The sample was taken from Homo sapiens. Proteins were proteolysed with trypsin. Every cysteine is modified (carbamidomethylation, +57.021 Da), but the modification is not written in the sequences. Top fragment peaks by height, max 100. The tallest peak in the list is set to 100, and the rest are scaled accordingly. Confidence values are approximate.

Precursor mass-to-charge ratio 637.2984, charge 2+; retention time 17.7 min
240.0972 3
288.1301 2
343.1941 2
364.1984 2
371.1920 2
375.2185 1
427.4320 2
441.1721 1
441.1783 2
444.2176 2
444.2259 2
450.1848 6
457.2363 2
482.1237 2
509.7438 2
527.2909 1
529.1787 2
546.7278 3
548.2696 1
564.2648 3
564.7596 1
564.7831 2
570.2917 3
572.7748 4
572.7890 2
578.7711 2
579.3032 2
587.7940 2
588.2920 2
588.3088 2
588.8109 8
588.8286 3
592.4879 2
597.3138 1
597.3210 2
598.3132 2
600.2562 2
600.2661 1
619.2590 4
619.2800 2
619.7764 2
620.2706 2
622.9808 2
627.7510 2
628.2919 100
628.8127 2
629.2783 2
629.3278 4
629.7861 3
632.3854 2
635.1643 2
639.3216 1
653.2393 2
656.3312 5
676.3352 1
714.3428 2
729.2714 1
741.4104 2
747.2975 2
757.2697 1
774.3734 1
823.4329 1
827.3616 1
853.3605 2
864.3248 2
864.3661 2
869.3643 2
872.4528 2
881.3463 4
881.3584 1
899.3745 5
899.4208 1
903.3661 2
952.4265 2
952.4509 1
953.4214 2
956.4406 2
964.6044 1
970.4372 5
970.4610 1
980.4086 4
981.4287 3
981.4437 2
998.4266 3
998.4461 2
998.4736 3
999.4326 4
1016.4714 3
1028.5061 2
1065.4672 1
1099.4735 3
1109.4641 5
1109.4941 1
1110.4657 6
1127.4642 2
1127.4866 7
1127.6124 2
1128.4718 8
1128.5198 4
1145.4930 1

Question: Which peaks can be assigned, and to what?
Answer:
375.22 → y3
747.30 → y5
1016.47 → y7
572.77 → y8²⁺
371.19 → b3
527.29 → b4
656.33 → b5
899.37 → b6
450.18 → b6²⁺
998.43 → b7
1127.49 → b8
729.27 → y5-H2O
998.47 → y7-H2O
564.26 → y8-NH3²⁺
240.10 → b2-H2O
639.32 → b5-NH3
881.36 → b6-H2O
441.18 → b6-H2O²⁺
980.41 → b7-H2O
1109.46 → b8-H2O
1110.47 → b8-NH3
343.19 → a3
970.44 → a7
1099.47 → a8
588.31 → p-H3PO4²⁺
628.29 → p-H2O²⁺
529.18 → int REY(ph)

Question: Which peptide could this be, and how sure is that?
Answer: EQLREY(ph)VEK
Est. probability: 99%

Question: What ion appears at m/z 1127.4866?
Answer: The m/z 1127.4866 peak is b8, meaning the first 8 residues (EQLREYVE), charge 1+.

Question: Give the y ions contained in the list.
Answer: y3, y5, y7 and y8.

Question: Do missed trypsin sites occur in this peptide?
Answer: 1 left uncut: after R4.